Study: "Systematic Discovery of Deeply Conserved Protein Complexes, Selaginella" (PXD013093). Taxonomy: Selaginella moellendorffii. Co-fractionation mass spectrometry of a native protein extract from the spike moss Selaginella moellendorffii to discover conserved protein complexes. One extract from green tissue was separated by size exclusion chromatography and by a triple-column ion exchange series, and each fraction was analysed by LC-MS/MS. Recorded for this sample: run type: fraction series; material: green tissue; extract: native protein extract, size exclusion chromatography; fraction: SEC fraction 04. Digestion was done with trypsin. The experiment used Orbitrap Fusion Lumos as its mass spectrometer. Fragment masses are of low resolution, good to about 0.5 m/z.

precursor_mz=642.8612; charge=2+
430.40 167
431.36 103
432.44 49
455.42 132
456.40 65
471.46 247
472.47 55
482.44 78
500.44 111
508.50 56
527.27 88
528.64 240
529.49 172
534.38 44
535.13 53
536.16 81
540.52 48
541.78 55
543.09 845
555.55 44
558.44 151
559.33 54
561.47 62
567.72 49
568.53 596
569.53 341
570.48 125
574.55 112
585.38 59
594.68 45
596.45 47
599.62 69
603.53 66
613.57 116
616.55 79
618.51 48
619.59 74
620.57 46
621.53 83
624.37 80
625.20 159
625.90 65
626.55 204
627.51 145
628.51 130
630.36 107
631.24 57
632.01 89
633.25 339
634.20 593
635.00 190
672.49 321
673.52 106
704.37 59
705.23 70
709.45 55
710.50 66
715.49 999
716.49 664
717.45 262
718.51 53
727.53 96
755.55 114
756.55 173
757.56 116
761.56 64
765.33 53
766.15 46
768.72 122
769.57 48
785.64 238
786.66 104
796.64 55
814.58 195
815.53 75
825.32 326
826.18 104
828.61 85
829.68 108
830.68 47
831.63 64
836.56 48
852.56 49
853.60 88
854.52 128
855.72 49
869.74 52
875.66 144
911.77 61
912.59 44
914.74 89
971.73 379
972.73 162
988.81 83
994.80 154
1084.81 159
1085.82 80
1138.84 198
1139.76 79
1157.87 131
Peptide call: SILGEINSPQVK (99%)
Modifications: none
Explained intensity: 34%
Cleavages seen: 9 of 11
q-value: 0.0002
Ion assignments:
471.46 → y4
558.44 → y5 +S
672.49 → y6 +N
785.64 → y7 +I
914.74 → y8 +E
971.73 → y9 +G
1084.81 → y10 +L
543.09 → y10++
500.44 → b5
613.57 → b6 +I
727.53 → b7 +N
814.58 → b8 +S
911.77 → b9 +P
1138.84 → b11 +QV
540.52 → y5-H2O
482.44 → b5-H2O
709.45 → b7-H2O
710.50 → b7-NH3
796.64 → b8-H2O
634.20 → prec-H2O++
559.33 → y5 iso1
673.52 → y6 iso1
786.66 → y7 iso1
815.53 → b8 iso1
912.59 → b9 iso1
972.73 → y9 iso1
1085.82 → y10 iso1
1139.76 → b11 iso1